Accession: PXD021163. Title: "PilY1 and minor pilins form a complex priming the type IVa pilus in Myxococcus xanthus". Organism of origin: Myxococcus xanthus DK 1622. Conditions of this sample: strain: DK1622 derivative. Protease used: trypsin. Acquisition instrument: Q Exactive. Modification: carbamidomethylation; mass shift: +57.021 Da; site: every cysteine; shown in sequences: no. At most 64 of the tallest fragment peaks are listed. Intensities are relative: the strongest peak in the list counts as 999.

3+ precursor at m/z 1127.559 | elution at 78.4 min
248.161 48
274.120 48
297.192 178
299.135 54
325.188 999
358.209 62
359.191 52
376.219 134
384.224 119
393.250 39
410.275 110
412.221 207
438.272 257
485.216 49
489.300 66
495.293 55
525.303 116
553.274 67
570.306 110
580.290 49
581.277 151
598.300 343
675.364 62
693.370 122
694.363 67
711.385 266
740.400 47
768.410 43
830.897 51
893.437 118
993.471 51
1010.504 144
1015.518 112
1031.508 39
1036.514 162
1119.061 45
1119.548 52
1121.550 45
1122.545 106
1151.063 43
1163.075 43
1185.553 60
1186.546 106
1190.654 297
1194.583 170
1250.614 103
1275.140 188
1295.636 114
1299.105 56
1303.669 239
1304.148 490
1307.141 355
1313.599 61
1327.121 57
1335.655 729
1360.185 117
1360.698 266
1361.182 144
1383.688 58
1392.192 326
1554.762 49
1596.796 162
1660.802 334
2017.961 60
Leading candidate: WSPNIIGPQSGGAVENLPLHQYEAM[Oxidation]GEIQTK
Assignment confidence: secure, 99%
Lower-ranked matches: none
Elemental formula: C149H230N40O48S | Calculated monoisotopic mass: 3379.6507 Da | Bond coverage: 16 of 30 | Precursor neutral mass: 3379.655 Da | Residues whose order the peaks leave open: W1-S2, P3-N4, P8-S10, A13-L17, P18-H20, Y22-E23, A24-M25, G26-E27, T30-K31
Peak labels: 248.16: y2, 274.12: b2, 299.14: int(SPN), 325.19: int(PNI), 358.21: y3-H2O, 359.19: y3-NH3, 376.22: y3, 412.22: int(SPNI), 438.27: int(PNII), 485.22: b4, 489.30: y4, 495.29: int(PNIIG), 570.31: a5, 580.29: b5-H2O, 581.28: b5-NH3, 598.30: b5, 675.36: y6, 693.37: b6-H2O, 694.36: b6-NH3, 711.39: b6, 768.41: b7, 830.90: y14++, 893.44: y8, 1119.06: y21-CH4SO++, 1119.55: b11-H2O, 1121.55: p-H2O+++, 1122.55: y20++, 1151.06: y21++, 1185.55: y10, 1194.58: b12, 1275.14: y24-CH4SO++, 1307.14: y24++, 1313.60: y11, 1327.12: y25-NH3++, 1335.66: y25++, 1360.19: y26-CH4SO++, 1360.70: y26-CH4SO++ isotope, 1383.69: y26-NH3++, 1392.19: y26++, 1596.80: y14-CH4SO, 1660.80: y14